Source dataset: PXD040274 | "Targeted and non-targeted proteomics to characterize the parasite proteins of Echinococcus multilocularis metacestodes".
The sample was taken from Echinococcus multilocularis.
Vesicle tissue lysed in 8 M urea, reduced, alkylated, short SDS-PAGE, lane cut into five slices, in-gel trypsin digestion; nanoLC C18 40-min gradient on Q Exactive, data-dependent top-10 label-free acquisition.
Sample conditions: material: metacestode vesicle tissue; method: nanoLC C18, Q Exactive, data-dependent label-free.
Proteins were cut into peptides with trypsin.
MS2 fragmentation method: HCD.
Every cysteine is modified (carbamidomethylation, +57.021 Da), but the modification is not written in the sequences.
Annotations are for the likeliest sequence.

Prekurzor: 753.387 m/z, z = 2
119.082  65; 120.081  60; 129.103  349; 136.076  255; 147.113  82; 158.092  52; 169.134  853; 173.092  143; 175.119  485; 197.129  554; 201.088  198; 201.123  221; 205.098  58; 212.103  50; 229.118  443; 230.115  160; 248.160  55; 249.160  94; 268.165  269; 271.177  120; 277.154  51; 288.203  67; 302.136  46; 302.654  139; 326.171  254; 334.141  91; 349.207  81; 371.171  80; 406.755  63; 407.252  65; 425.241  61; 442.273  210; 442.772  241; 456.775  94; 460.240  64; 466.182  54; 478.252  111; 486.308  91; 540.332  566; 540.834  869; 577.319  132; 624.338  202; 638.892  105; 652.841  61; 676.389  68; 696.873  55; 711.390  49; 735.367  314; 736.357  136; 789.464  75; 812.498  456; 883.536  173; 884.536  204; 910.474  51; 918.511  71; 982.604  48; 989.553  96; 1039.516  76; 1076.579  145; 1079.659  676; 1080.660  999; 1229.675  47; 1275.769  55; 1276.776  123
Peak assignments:
* 129.103 = y1-H2O
* 201.088 = b2
* 1076.579 = y10
* 173.092 = a2
* 577.319 = y5
* 478.252 = y4
* 989.553 = y9
* 147.113 = y1
* 349.207 = y3
* 789.464 = y7
* 918.511 = y8
* 676.389 = y6
* 460.240 = y4-H2O
* 248.160 = y2
* 302.136 = b3
Peptide call: AETQSAELVVETTK
Confidence: probable, 90%
Other candidates: none found
PTMs: none; Formula: C63H108N16O26; Matched intensity: 14%; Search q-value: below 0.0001; Precursor neutral mass: 1504.759 Da